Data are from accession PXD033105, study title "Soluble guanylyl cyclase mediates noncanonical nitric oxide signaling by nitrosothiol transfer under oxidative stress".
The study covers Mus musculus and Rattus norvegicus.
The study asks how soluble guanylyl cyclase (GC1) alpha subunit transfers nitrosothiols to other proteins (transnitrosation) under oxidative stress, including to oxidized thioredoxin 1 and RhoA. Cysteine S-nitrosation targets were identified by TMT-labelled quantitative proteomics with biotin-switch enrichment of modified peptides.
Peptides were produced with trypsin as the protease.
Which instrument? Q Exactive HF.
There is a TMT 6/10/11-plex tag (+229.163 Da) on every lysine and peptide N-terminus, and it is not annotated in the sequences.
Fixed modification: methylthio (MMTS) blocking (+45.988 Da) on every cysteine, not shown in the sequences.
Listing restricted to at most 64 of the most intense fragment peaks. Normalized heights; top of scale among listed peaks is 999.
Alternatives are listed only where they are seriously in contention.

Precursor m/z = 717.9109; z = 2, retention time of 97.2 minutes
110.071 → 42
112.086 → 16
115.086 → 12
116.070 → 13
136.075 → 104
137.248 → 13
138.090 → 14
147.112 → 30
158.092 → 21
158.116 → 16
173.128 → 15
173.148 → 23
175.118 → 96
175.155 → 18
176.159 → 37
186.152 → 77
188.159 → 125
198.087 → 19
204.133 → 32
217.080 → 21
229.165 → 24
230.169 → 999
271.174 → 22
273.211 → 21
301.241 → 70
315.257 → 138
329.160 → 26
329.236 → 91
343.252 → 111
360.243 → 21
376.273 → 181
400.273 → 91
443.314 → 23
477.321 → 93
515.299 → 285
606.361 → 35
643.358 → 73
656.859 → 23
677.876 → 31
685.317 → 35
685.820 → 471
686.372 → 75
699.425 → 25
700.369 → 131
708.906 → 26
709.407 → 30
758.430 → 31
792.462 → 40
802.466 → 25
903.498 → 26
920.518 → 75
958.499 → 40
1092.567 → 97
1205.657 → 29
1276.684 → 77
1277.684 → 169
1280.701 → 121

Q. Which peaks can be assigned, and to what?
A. 230.169 is tag ion | 315.257 is a1 | 343.252 is b1 | 376.273 is y1 | 400.273 is b2 | 477.321 is y2 | 515.299 is b3 | 606.361 is y3 | 643.358 is b4 | 708.906 is prec-H2O²⁺ | 709.407 is prec-H2O²⁺ iso1 | 792.462 is y5 | 903.498 is y6-NH3 | 920.518 is y6 | 958.499 is b7 | 1092.567 is y8

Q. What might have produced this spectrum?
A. {"LGDQSVETK": 0.99}